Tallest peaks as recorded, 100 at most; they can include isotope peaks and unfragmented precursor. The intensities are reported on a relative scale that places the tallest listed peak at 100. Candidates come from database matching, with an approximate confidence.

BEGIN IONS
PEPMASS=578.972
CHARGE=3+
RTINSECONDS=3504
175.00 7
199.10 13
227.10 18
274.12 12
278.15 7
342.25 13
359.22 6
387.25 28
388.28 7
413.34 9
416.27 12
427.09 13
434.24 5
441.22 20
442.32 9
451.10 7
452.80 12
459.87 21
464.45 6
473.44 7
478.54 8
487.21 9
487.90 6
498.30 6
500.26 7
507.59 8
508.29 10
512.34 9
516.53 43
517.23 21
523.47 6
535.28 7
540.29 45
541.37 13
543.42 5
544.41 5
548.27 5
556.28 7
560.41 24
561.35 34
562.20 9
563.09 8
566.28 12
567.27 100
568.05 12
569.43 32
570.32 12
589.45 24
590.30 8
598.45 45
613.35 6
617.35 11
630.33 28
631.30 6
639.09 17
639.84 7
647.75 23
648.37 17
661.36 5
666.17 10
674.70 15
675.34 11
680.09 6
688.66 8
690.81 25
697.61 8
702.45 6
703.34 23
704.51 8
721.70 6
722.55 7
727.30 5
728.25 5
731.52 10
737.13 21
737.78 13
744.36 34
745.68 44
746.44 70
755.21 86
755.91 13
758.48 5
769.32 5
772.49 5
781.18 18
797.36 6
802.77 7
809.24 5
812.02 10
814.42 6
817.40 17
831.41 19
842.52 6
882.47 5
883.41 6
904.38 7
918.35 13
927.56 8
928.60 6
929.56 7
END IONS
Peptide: LLDVVYNSSNNELVR, secure, 99%
Modified residues: none | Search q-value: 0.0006 | Observed mass: 1733.894 Da | Residues the ladder does not order: N11-E12
Peaks accounted for: y1 at 175.00; a2 at 199.10; b2 at 227.10; y2 at 274.12; b3 at 342.25; y3 at 387.25; y3 13C at 388.28; y7^2+ at 416.27; b4 at 441.22; b8^2+ at 452.80; y8^2+ at 459.87; y4-H2O at 498.30; a5 at 512.34; y9^2+ at 516.53; b5 at 540.29; b5 13C at 541.37; y10^2+ at 598.45; y5 at 630.33; y5 13C at 631.30; y11^2+ at 647.75; b12^2+ at 674.70; y12^2+ at 697.61; b6 at 703.34; b6 13C at 704.51; y6-NH3 at 727.30; b13^2+ at 731.52; y6 at 744.36; y13^2+ at 755.21; y7-NH3 at 814.42; b7 at 817.40; y7 at 831.41; b8 at 904.38; y8 at 918.35

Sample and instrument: The protein sample was treated with trypsin for digestion. Fragmentation by CID; spectra measured on LTQ Orbitrap Velos. Expect fragment mass errors of up to 0.5 m/z.